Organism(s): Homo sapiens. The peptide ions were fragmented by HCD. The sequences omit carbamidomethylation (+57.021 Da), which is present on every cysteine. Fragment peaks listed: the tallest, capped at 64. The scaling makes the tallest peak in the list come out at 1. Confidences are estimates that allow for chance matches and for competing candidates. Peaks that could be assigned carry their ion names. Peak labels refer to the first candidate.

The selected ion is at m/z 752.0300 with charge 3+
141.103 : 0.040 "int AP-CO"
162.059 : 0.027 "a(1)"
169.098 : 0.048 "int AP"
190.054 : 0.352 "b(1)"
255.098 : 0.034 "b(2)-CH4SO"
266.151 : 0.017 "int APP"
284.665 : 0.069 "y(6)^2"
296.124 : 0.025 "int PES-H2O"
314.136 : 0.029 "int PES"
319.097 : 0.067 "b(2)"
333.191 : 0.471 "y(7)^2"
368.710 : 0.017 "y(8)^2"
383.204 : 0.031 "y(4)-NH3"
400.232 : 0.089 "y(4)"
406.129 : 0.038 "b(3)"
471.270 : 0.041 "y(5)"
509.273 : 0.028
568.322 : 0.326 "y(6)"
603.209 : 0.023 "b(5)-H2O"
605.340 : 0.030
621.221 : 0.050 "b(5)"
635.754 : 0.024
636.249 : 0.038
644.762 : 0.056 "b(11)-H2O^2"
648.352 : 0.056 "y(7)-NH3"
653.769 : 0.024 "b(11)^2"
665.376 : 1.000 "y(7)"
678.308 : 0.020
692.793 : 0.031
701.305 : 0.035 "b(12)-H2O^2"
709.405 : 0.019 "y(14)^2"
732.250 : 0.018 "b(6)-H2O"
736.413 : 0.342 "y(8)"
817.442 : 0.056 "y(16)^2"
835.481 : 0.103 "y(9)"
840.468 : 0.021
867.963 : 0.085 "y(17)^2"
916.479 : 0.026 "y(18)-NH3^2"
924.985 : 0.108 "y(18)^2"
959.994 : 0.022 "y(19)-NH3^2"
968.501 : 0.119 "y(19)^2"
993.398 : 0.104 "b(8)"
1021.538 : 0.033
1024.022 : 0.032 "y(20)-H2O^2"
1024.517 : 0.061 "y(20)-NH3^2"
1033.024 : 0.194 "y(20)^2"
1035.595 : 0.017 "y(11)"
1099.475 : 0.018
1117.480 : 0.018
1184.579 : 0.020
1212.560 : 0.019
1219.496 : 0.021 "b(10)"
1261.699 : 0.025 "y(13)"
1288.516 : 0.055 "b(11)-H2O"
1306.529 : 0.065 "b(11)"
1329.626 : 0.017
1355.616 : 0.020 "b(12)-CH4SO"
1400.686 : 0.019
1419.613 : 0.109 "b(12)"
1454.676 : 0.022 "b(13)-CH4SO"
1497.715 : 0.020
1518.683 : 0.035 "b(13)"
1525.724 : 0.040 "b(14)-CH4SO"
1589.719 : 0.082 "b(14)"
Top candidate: (+42.01)-M(+15.99)ESNTESRPESLVAPPAPAGR [99%]
Monoisotopic mass: 2253.0696 Da
Error: -0.6 ppm
Intensity explained: 93%
Backbone bonds with an ion: 15 of 20
From protein: Photoreceptor-specific nuclear receptor (NR2E3, Q9Y5X4)
Protein positions: 135-155
Observed mass: 2253.068 Da